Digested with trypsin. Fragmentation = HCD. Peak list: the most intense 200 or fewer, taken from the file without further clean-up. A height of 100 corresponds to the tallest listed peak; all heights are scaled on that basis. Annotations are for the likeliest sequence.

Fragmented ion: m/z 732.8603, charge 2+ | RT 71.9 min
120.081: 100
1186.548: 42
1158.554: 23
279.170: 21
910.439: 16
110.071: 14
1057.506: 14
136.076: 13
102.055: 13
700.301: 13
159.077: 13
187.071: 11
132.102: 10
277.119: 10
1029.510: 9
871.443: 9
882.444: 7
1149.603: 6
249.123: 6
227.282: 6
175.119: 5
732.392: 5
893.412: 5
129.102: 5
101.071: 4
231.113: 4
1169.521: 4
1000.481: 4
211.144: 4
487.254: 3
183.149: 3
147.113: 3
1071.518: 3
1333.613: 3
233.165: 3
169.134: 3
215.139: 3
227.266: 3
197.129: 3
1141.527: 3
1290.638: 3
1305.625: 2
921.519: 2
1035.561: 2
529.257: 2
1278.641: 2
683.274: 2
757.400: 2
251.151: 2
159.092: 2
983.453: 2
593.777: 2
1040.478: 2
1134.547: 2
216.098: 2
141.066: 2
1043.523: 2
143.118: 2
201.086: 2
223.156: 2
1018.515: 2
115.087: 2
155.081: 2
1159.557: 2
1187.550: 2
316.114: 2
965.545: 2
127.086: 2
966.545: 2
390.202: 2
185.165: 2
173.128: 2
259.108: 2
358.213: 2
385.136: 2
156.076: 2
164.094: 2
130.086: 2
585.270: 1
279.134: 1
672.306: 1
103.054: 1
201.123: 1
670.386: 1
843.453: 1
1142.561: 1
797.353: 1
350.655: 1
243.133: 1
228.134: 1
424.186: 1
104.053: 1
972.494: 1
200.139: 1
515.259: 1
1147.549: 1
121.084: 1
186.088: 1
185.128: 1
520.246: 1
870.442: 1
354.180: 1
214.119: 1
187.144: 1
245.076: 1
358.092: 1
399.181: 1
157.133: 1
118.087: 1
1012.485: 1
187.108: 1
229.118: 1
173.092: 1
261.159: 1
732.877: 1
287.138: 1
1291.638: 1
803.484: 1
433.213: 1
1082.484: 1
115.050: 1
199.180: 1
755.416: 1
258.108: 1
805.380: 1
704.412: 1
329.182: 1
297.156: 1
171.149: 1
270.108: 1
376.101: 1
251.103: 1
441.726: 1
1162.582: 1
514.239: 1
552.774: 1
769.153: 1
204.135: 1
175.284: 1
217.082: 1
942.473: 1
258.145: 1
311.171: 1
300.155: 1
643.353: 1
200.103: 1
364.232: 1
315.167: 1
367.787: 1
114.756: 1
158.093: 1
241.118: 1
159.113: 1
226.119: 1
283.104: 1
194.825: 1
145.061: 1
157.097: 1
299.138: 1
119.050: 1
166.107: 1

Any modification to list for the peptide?
No, there is none to report.

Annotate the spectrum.
y1 +L 132.10; y2 +F 279.17; y7 921.52; y8 +N 1035.56; y9 +N 1149.60; y10 +E 1278.64; b2 +DA 187.07; b3 +E 316.11; b6 +NNR 700.30; b6(2+) 350.66; b7 +P 797.35; b7(2+) 399.18; b8 +L 910.44; b9 +F 1057.51; b9(2+) 529.26; b10 +E 1186.55; b10(2+) 593.78; b11 +F 1333.61; y2-18 261.16; y3-18 390.20; b6-17 683.27; b8-17 893.41; b9-17 1040.48; b9-18(2+) 520.25; b10-17 1169.52; b10-17(2+) 585.27; a2 159.08; a6 672.31; a8 882.44; a9 1029.51; a10 1158.55; a11 1305.63; int AE-28 173.09; int PL-28 183.15; int AE 201.09; int PL 211.14; int FE-28 249.12; int FE-18 259.11; int FE 277.12; int PLF 358.21; int FEF 424.19; int PLFE 487.25; int ENNR 514.24; E immonium 102.06; F immonium 120.08; F immonium 13C 121.08; a10 13C 1159.56; b10 13C 1187.55

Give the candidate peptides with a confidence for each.
DAENNRPLFEFL
Posterior probability: 99%

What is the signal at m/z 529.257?
m/z 529.257 is labelled b9(2+), which refers to the first 9 residues (DAENNRPLF), charge 2+.

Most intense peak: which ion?
m/z 120.081 is F immonium: the immonium ion of phenylalanine.